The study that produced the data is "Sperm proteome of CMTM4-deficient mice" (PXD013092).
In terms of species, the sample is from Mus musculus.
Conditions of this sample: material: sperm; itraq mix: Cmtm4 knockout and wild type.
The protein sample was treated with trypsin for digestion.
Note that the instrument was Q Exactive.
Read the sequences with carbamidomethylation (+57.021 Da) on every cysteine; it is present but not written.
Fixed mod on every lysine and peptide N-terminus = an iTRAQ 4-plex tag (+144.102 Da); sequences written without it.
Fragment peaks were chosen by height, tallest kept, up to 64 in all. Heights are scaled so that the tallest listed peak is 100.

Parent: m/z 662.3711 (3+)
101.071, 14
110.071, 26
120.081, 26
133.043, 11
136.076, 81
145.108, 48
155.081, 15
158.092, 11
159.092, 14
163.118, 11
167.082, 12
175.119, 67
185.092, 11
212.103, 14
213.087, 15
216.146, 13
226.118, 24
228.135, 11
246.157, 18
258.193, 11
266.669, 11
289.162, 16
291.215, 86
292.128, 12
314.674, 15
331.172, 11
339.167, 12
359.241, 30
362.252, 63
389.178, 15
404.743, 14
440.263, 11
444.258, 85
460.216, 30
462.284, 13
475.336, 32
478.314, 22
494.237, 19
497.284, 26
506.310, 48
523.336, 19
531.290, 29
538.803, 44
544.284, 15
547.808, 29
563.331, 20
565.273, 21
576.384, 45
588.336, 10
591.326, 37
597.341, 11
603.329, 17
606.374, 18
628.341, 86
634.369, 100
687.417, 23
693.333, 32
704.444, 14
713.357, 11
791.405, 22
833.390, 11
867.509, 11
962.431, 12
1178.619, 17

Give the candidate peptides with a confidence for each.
{"TLFQPQTGTYQTLAK": "99%"}

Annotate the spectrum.
291.215 y_1
362.252 y_2
475.336 y_3
576.384 y_4
704.444 y_5
867.509 y_6
246.157 b_1
359.241 b_2
506.310 b_3
634.369 b_4
687.417 y_5-NH3
478.314 a_3
606.374 a_4
101.071 imm Q
120.081 imm F
136.076 imm Y
145.108 tag ion